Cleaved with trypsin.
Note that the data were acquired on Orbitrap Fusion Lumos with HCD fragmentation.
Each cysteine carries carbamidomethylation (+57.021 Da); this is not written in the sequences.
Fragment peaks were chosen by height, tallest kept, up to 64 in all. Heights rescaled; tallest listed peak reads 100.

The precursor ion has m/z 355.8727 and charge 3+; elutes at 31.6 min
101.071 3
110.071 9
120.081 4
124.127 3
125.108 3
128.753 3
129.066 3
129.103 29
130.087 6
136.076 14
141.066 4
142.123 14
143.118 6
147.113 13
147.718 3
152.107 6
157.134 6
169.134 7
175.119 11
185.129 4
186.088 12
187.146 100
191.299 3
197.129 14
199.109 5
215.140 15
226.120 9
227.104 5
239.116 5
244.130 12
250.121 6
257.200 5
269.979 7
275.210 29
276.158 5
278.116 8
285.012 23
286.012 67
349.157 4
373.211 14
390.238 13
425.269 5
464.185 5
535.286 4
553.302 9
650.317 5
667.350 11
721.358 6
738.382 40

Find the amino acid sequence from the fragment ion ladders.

Precursor record: m/z 355.8727 | charge 3+ | neutral mass 1064.596 Da.

The y ions, taken from the C-terminus, build up from water plus a proton (19.018):
y1 147.113: +128.095 = K
y2 275.210: +128.097 = K
y3 390.238: +115.028 = D
y4 553.302: +163.064 = Y
y5 667.350: +114.048 = N
y6 738.382: +71.032 = A
Delta mass, final y ion to intact peptide (MH+): 327.22 = a stretch of undetermined residues

Reading, N- to C-terminus: [327.22]ANYDKK (unresolved stretches are given as masses).

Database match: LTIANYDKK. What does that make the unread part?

327.22 = LTI (calculated 327.216)
Whole peptide: calculated 1064.587 Da, measured 1064.596.

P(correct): 99%
Fragment ions: 147.113: y1, 275.210: y2, 390.238: y3, 553.302: y4, 667.350: y5, 738.382: y6, 215.140: b2, 129.103: y1-H2O, 130.087: y1-NH3, 257.200: y2-H2O, 373.211: y3-NH3, 535.286: y4-H2O, 650.317: y5-NH3, 721.358: y6-NH3, 197.129: b2-H2O, 187.146: a2, 157.134: int(IA-CO), 185.129: int(IA), 186.088: int(AN), 244.130: int(DK), 250.121: int(NY-CO), 278.116: int(NY), 136.076: imm(Y)